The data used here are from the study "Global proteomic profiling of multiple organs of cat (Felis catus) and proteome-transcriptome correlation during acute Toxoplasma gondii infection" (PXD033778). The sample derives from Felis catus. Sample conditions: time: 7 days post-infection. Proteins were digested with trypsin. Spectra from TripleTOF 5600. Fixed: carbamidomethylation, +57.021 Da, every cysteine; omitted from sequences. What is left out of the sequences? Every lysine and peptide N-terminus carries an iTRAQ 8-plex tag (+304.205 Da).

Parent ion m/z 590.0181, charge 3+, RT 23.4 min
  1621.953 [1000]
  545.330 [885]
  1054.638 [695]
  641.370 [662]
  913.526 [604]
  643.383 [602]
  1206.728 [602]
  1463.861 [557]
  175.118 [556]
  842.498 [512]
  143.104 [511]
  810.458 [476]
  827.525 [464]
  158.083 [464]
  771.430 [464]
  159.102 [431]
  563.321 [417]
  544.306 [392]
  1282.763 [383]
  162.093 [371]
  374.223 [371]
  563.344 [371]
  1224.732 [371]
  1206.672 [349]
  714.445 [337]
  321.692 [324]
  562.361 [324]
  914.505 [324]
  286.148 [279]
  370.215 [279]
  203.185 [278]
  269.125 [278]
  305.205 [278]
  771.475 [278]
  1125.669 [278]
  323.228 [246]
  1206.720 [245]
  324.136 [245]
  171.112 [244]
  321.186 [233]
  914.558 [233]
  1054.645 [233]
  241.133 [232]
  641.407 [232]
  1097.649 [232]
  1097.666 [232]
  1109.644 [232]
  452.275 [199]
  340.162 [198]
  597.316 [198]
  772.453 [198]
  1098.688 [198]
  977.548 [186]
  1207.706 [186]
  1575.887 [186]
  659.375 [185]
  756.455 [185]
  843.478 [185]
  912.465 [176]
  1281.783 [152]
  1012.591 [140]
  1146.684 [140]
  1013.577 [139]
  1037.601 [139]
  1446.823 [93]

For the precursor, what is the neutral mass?
From (m/z − 1.00728) × 3 we get 1767.032 Da.

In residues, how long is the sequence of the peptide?
Peptide length = 15 residues.

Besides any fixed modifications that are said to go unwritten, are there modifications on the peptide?
No, none.

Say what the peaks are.
175.12 [y1 +R], 643.38 [y6], 842.50 [y9 +AGA], 913.53 [y10 +A], 1012.59 [y11 +V], 1109.64 [y12 +P], 1206.67 [y13 +P], 562.36 [b2 +TR], 756.46 [b4 +PP], 1054.64 [b8], 1125.67 [b9 +A], 563.34 [b9++], 1224.73 [b10 +V], 1281.78 [b11 +G], 641.37 [b11++], 286.15 [y2-NH3], 545.33 [b2-NH3], 641.41 [b3-H2O], 321.69 [b3-NH3++], 1037.60 [b8-NH3], 1206.73 [b10-H2O], 1207.71 [b10-NH3], 171.11 [int VA]

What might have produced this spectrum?
TRPPVAAGAVGLAQR
Probability correct: 99%